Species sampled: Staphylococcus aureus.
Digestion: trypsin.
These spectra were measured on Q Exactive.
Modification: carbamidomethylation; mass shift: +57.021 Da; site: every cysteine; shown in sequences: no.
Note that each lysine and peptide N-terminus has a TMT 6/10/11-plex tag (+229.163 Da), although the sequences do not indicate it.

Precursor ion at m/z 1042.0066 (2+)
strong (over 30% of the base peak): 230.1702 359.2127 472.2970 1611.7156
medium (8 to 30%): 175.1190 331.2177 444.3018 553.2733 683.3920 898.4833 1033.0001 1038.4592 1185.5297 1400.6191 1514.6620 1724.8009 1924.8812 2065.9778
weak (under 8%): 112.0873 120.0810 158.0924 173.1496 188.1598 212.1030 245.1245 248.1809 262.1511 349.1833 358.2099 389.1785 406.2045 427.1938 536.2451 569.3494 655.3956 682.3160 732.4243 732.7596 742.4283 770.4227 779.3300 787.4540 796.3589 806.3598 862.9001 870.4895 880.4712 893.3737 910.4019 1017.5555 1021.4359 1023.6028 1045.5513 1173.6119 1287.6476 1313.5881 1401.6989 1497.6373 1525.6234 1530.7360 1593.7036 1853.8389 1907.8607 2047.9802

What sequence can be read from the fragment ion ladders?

With a charge of 2+, the precursor at m/z 1042.0066 amounts to 2081.999 Da as a neutral molecule.

y ladder, read from the C-terminal end, beginning with water plus a proton (19.018):
y1 175.1190: +156.1012 = R
y2 262.1511: +87.0321 = S
y3 349.1833: +87.0322 = S
y4 406.2045: +57.0212 = G
y5 553.2733: +147.0688 = F
y6 682.3160: +129.0427 = E
y7 796.3589: +114.0429 = N
y8 910.4019: +114.0430 = N
y9 1038.4592: +128.0573 = Q
y10 1185.5297: +147.0705 = F
y11 1313.5881: +128.0584 = Q
y12 1400.6191: +87.0310 = S
y13 1514.6620: +114.0429 = N
y14 1611.7156: +97.0536 = P
y15 1724.8009: +113.0853 = L/I
Difference between MH+ and the last y ion: 358.21 = E with the terminal +229.16

Stepping through the b ions from the N-terminus, beginning from a proton (1.007):
b1 359.2127: +358.2054 = E with the terminal +229.16
b2 472.2970: +113.0843 = L/I
b3 569.3494: +97.0524 = P
b4 683.3920: +114.0426 = N
b5 770.4227: +87.0307 = S
b6 898.4833: +128.0606 = Q
b7 1045.5513: +147.0680 = F
b8 1173.6119: +128.0606 = Q
b9 1287.6476: +114.0357 = N
b10 1401.6989: +114.0513 = N
b11 1530.7360: +129.0371 = E

Match = ELPNSQFQNNEFGSSR, mass (calc.) = 2081.997 Da. The ladders do not distinguish L from I.

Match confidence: 0.99
Fragment matches: 175.12 -> y1, 262.15 -> y2, 349.18 -> y3, 406.20 -> y4, 553.27 -> y5, 682.32 -> y6, 796.36 -> y7, 910.40 -> y8, 1038.46 -> y9, 1185.53 -> y10, 1313.59 -> y11, 1400.62 -> y12, 1514.66 -> y13, 1611.72 -> y14, 806.36 -> y14²⁺, 1724.80 -> y15, 862.90 -> y15²⁺, 359.21 -> b1, 472.30 -> b2, 569.35 -> b3, 683.39 -> b4, 770.42 -> b5, 898.48 -> b6, 1045.55 -> b7, 1173.61 -> b8, 1287.65 -> b9, 1401.70 -> b10, 1530.74 -> b11, 158.09 -> y1-NH3, 245.12 -> y2-NH3, 389.18 -> y4-NH3, 536.25 -> y5-NH3, 779.33 -> y7-NH3, 893.37 -> y8-NH3, 1021.44 -> y9-NH3, 1497.64 -> y13-NH3, 1593.70 -> y14-H2O, 880.47 -> b6-H2O, 331.22 -> a1, 444.30 -> a2, 655.40 -> a4, 742.43 -> a5, 870.49 -> a6, 1017.56 -> a7, 1033.00 -> precursor-H2O²⁺, 212.10 -> int. PN, 427.19 -> int. PNSQ, 112.09 -> immonium R-NH3, 120.08 -> immonium F, 230.17 -> tag ion